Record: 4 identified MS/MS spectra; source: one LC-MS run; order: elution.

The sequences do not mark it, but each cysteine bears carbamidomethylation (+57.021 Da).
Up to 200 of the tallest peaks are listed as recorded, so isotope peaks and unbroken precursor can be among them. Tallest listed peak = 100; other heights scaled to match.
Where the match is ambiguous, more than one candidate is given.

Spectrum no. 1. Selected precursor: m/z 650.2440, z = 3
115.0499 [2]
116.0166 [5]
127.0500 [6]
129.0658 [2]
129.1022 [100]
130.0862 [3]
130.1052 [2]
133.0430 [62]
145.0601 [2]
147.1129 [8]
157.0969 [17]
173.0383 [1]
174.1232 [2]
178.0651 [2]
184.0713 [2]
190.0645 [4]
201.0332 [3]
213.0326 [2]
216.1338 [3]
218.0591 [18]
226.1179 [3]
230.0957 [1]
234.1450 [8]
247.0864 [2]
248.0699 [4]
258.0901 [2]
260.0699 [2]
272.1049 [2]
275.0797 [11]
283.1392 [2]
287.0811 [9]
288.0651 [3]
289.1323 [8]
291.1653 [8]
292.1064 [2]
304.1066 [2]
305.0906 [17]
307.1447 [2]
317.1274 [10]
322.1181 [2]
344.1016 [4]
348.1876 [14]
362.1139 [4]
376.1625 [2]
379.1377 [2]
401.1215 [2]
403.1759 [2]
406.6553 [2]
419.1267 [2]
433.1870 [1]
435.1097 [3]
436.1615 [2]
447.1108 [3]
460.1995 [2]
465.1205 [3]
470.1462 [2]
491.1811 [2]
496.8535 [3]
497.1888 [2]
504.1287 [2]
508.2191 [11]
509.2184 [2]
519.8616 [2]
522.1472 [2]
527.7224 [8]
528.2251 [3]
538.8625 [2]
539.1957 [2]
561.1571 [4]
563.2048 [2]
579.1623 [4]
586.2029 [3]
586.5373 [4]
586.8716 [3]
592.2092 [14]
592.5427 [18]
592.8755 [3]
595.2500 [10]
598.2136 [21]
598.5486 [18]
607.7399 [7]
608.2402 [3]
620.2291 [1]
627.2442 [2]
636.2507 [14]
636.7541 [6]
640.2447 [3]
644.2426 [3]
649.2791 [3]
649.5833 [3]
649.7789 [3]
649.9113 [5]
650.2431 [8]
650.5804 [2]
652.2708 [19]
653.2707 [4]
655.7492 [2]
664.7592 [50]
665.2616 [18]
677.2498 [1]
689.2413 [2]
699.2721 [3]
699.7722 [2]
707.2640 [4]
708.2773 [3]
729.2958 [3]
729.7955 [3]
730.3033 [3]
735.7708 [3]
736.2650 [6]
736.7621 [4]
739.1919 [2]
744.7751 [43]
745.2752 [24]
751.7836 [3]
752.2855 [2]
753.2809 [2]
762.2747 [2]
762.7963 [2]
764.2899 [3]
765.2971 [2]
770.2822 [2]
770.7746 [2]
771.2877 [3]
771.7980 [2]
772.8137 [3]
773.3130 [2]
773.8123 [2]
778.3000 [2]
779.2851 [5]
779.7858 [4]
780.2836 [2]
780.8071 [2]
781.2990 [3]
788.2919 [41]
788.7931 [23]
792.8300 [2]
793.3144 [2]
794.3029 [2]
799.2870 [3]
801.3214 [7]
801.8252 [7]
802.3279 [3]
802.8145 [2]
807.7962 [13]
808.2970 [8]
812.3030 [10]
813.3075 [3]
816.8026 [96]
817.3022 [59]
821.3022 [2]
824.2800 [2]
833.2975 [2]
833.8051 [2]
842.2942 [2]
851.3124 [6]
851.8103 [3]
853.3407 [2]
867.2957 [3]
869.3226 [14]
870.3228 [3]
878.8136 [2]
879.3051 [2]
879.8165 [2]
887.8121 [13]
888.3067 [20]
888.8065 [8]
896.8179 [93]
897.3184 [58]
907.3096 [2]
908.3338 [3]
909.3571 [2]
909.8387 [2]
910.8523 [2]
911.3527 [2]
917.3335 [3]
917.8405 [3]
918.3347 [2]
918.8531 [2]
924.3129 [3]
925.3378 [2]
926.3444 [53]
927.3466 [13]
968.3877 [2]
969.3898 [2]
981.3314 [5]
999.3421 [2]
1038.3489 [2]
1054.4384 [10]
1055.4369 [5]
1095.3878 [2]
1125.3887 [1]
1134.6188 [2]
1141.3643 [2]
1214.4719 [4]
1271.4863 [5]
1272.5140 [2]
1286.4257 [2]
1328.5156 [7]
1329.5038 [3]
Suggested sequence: GVCGSCGGCKGGCGSCGGSK
Conf.: very strong, 99%
Cleavages seen: 18 of 19 | Neutral mass: 1947.710 Da | Order not fixed by the main ion series: G1-V2
Peak identities: 115.0499 [int GG]; 127.0500 [int GS-H2O]; 129.1022 [a2]; 130.0862 [y1-NH3]; 130.1052 [a2 isotope]; 133.0430 [C(cam) immonium]; 145.0601 [int GS]; 147.1129 [y1]; 157.0969 [b2]; 190.0645 [int CG-CO]; 216.1338 [y2-H2O]; 218.0591 [int CG]; 234.1450 [y2]; 248.0699 [int SC]; 275.0797 [int CGG]; 287.0811 [int CGS-H2O]; 289.1323 [a3]; 291.1653 [y3]; 305.0906 [int CGS]; 317.1274 [b3]; 348.1876 [y4]; 362.1139 [int GSCG]; 403.1759 [int GGCK]; 406.6553 [y8^2+]; 435.1097 [int CGGC]; 465.1205 [int CGSC]; 508.2191 [y5]; 509.2184 [y5 isotope]; 527.7224 [y11^2+]; 528.2251 [y11^2+ isotope]; 595.2500 [y6]; 598.2136 [y18^3+]; 598.5486 [y18^3+ isotope]; 607.7399 [y12^2+]; 608.2402 [y12^2+ isotope]; 627.2442 [y13-H2O^2+]; 636.2507 [y13^2+]; 636.7541 [y13^2+ isotope]; 644.2426 [prec-H2O^3+]; 650.2431 [prec^3+]; 650.5804 [prec^3+ isotope]; 652.2708 [y7]; 653.2707 [y7 isotope]; 655.7492 [y14-H2O^2+]; 664.7592 [y14^2+]; 665.2616 [y14^2+ isotope]; 735.7708 [y15-H2O^2+]; 736.2650 [y15-NH3^2+]; 736.7621 [y15-NH3^2+ isotope]; 744.7751 [y15^2+]; 745.2752 [y15^2+ isotope]; 779.2851 [y16-H2O^2+]; 779.7858 [y16-H2O^2+ isotope]; 780.2836 [y16-H2O^2+ 2nd isotope]; 788.2919 [y16^2+]; 788.7931 [y16^2+ isotope]; 807.7962 [y17-H2O^2+]; 808.2970 [y17-H2O^2+ isotope]; 812.3030 [y8]; 813.3075 [y8 isotope]; 816.8026 [y17^2+]; 817.3022 [y17^2+ isotope]; 851.3124 [y9-H2O]; 869.3226 [y9]; 870.3228 [y9 isotope]; 887.8121 [y18-H2O^2+]; 888.3067 [y18-NH3^2+]; 888.8065 [y18-NH3^2+ isotope]; 896.8179 [y18^2+]; 897.3184 [y18^2+ isotope]; 908.3338 [y10-H2O]; 926.3444 [y10]; 927.3466 [y10 isotope]; 1054.4384 [y11]; 1055.4369 [y11 isotope]; 1214.4719 [y12]; 1271.4863 [y13]; 1328.5156 [y14]

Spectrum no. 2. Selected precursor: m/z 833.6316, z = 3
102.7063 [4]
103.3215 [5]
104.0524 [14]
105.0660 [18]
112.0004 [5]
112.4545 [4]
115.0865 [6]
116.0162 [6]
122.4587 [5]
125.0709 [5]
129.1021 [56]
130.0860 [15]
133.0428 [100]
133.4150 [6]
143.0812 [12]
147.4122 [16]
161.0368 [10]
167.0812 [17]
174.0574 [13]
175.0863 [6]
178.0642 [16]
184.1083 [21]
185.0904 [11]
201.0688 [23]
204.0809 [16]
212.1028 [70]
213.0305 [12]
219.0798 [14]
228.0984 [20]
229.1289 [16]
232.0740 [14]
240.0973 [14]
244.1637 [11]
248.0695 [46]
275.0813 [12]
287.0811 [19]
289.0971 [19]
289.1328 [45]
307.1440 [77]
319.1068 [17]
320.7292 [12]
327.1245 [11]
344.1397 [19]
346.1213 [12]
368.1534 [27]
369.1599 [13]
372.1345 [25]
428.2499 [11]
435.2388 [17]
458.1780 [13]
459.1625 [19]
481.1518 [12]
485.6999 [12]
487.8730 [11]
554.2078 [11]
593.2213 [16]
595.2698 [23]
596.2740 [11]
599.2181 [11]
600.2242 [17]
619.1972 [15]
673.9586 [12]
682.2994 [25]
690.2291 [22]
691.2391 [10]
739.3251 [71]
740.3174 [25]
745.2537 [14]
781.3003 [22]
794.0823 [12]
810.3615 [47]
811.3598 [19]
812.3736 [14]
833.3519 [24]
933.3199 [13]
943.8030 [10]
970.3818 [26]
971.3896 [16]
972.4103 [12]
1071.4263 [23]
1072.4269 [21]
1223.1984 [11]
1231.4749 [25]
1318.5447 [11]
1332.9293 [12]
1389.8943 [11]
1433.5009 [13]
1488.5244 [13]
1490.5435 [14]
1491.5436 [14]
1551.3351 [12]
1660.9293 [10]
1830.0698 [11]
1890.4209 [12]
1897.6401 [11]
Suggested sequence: MDPNCSCATGGSCTCTGSCKCK
Conf.: strong, 90%
Cleavages seen: 5 of 21 | Neutral mass: 2497.873 Da | Order not fixed by the main ion series: M1-T16, C21-K22
Peak identities: 104.0524 [M immonium]; 129.1021 [y1-H2O]; 130.0860 [y1-NH3]; 133.0428 [C(cam) immonium]; 219.0798 [a2]; 289.1328 [y2-H2O]; 307.1440 [y2]; 435.2388 [y3]; 595.2698 [y4]; 596.2740 [y4 isotope]; 682.2994 [y5]; 739.3251 [y6]

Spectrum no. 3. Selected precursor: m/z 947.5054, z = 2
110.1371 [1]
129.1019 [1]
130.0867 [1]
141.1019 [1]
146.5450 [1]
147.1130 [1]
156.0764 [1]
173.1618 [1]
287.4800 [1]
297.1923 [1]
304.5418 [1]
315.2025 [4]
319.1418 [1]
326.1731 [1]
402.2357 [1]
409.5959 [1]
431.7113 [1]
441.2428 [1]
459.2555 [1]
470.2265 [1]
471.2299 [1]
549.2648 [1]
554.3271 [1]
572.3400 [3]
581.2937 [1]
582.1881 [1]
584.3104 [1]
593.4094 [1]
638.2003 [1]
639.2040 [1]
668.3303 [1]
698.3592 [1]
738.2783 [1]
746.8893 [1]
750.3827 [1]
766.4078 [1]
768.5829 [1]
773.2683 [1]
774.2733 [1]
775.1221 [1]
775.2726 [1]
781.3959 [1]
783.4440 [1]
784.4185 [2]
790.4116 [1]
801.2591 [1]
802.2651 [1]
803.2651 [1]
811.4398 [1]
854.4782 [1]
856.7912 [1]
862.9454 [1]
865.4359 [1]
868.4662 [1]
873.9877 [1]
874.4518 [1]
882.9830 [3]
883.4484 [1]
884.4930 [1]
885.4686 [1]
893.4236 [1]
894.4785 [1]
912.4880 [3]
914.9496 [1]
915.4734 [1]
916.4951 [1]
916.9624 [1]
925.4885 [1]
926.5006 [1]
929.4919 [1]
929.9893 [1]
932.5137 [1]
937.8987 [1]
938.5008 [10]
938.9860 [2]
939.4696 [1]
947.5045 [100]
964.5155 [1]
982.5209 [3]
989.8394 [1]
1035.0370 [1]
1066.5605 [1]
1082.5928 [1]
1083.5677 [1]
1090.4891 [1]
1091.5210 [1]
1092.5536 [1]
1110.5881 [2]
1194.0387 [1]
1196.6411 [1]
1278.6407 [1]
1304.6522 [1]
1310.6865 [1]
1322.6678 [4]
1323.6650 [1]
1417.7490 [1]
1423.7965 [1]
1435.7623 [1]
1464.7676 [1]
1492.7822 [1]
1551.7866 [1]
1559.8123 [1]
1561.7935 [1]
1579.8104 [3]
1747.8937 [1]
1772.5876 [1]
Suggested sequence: EGQRLNLTPTPDLGSPAK
Conf.: very strong, 99%
Cleavages seen: 14 of 17 | Neutral mass: 1892.996 Da | Order not fixed by the main ion series: Q3-R4, P11-D12, P16-A17
Peak identities: 129.1019 [y1-H2O]; 130.0867 [y1-NH3]; 147.1130 [y1]; 297.1923 [y3-H2O]; 315.2025 [y3]; 326.1731 [int PDL]; 402.2357 [y4]; 441.2428 [y5-H2O]; 459.2555 [y5]; 470.2265 [int PDLGS]; 471.2299 [b4]; 554.3271 [y6-H2O]; 572.3400 [y6]; 581.2937 [int PTPDLG]; 584.3104 [b5]; 698.3592 [b6]; 746.8893 [b14^2+]; 766.4078 [y8-H2O]; 781.3959 [b15-H2O^2+]; 783.4440 [a7]; 784.4185 [y8]; 790.4116 [b15^2+]; 811.4398 [b7]; 854.4782 [y16^2+]; 865.4359 [b17-H2O^2+]; 873.9877 [y17-H2O^2+]; 874.4518 [b17^2+]; 882.9830 [y17^2+]; 884.4930 [a8]; 885.4686 [y9]; 894.4785 [b8-H2O]; 912.4880 [b8]; 938.5008 [prec-H2O^2+]; 938.9860 [prec-NH3^2+]; 947.5045 [prec^2+]; 964.5155 [y10-H2O]; 982.5209 [y10]; 1082.5928 [a10]; 1083.5677 [y11]; 1110.5881 [b10]; 1196.6411 [y12]; 1304.6522 [b12-H2O]; 1310.6865 [y13]; 1322.6678 [b12]; 1323.6650 [b12 isotope]; 1417.7490 [b13-H2O]; 1435.7623 [b13]; 1492.7822 [b14]; 1561.7935 [b15-H2O]; 1579.8104 [b15]; 1747.8937 [b17]

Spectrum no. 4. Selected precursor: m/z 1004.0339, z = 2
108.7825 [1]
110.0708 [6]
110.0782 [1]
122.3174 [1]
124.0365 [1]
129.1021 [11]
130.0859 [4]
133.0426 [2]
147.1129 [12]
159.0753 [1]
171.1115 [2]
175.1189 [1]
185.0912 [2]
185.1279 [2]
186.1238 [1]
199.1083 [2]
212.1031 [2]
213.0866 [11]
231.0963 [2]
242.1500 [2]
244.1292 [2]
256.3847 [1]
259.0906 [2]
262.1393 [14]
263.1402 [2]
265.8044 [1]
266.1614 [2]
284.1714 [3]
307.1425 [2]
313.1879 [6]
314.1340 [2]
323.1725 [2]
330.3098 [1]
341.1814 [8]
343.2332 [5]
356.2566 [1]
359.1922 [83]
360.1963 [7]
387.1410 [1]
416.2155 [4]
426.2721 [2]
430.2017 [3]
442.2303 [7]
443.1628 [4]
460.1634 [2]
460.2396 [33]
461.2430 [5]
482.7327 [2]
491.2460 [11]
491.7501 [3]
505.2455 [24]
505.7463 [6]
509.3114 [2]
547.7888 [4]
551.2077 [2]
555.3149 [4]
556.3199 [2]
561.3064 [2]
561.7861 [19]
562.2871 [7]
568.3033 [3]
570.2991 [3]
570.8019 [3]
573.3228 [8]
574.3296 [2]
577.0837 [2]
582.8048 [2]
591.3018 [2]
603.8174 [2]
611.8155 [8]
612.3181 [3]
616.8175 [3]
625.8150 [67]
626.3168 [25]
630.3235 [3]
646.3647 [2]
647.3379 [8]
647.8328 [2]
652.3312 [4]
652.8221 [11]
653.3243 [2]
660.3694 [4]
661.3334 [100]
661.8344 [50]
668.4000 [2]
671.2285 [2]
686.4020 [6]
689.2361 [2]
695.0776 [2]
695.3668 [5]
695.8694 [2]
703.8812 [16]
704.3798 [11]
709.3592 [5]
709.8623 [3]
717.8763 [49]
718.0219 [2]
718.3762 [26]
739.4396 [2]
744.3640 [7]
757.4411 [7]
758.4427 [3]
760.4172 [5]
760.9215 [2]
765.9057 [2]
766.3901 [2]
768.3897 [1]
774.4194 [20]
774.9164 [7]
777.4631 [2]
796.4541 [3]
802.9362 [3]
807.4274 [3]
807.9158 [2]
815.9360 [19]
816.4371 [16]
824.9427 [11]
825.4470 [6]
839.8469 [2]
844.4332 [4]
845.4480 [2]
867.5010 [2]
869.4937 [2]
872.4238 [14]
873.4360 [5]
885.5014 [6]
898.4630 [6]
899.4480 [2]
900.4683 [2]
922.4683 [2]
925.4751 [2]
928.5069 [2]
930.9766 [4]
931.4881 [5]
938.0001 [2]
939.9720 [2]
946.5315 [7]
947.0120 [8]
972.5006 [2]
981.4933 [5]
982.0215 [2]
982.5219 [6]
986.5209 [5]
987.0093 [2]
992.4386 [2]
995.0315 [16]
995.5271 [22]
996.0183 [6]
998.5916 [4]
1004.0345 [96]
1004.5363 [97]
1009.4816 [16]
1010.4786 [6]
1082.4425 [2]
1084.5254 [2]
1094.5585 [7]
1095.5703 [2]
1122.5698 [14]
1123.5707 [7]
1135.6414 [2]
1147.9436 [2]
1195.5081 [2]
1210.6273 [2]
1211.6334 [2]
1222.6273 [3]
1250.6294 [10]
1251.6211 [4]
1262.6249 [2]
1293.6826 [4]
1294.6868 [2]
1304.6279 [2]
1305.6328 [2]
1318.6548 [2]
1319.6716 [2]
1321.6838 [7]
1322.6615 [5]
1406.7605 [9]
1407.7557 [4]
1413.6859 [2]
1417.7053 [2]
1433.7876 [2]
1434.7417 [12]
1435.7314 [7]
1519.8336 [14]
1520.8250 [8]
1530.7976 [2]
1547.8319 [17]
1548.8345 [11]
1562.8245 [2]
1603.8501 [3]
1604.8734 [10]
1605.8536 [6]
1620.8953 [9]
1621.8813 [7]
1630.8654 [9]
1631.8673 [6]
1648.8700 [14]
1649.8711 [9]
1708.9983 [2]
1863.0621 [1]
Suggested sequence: DASRSLNQHLQALLTPDK
Conf.: very strong, 99%
Cleavages seen: 14 of 17 | Neutral mass: 2006.053 Da | Order not fixed by the main ion series: A2-R4, S5-L6
Peak identities: 110.0708 [H immonium]; 129.1021 [y1-H2O]; 130.0859 [y1-NH3]; 147.1129 [y1]; 159.0753 [a2]; 171.1115 [int TP-CO]; 185.0912 [int PD-CO]; 185.1279 [int AL]; 199.1083 [int TP]; 213.0866 [int PD]; 242.1500 [int LQ]; 244.1292 [y2-H2O]; 262.1393 [y2]; 263.1402 [y2 isotope]; 313.1879 [int LQA]; 314.1340 [int TPD]; 341.1814 [y3-H2O]; 359.1922 [y3]; 360.1963 [y3 isotope]; 426.2721 [int LQAL]; 430.2017 [b4]; 442.2303 [y4-H2O]; 460.2396 [y4]; 461.2430 [y4 isotope]; 505.2455 [b9^2+]; 505.7463 [b9^2+ isotope]; 555.3149 [y5-H2O]; 556.3199 [y5-H2O isotope]; 561.7861 [b10^2+]; 562.2871 [b10^2+ isotope]; 573.3228 [y5]; 574.3296 [y5 isotope]; 616.8175 [b11-H2O^2+]; 625.8150 [b11^2+]; 626.3168 [b11^2+ isotope]; 630.3235 [b6]; 652.3312 [b12-H2O^2+]; 652.8221 [b12-NH3^2+]; 653.3243 [b12-NH3^2+ isotope]; 661.3334 [b12^2+]; 661.8344 [b12^2+ isotope]; 668.4000 [y6-H2O]; 686.4020 [y6]; 709.3592 [b13-NH3^2+]; 709.8623 [b13-NH3^2+ isotope]; 717.8763 [b13^2+]; 718.3762 [b13^2+ isotope]; 739.4396 [y7-H2O]; 744.3640 [b7]; 757.4411 [y7]; 758.4427 [y7 isotope]; 765.9057 [b14-NH3^2+]; 774.4194 [b14^2+]; 774.9164 [b14^2+ isotope]; 815.9360 [b15-H2O^2+]; 816.4371 [b15-H2O^2+ isotope]; 824.9427 [b15^2+]; 825.4470 [b15^2+ isotope]; 844.4332 [a8]; 872.4238 [b8]; 885.5014 [y8]; 922.4683 [b17-NH3^2+]; 930.9766 [b17^2+]; 938.0001 [y17-NH3^2+]; 946.5315 [y17^2+]; 981.4933 [a9]; 995.0315 [prec-H2O^2+]; 995.5271 [prec-NH3^2+]; 998.5916 [y9]; 1004.0345 [prec^2+]; 1004.5363 [prec^2+ isotope]; 1009.4816 [b9]; 1010.4786 [b9 isotope]; 1122.5698 [b10]; 1123.5707 [b10 isotope]; 1135.6414 [y10]; 1222.6273 [a11]; 1250.6294 [b11]; 1304.6279 [b12-NH3]; 1305.6328 [b12-NH3 isotope]; 1417.7053 [b13-NH3]; 1434.7417 [b13]; 1519.8336 [a14]; 1520.8250 [a14 isotope]; 1530.7976 [b14-NH3]; 1547.8319 [b14]; 1548.8345 [b14 isotope]; 1630.8654 [b15-H2O]; 1631.8673 [b15-H2O isotope]; 1648.8700 [b15]; 1649.8711 [b15 isotope]

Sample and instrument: Sample details: run type: standard. The data were collected using HCD fragmentation. Sample: chemically synthesised peptides.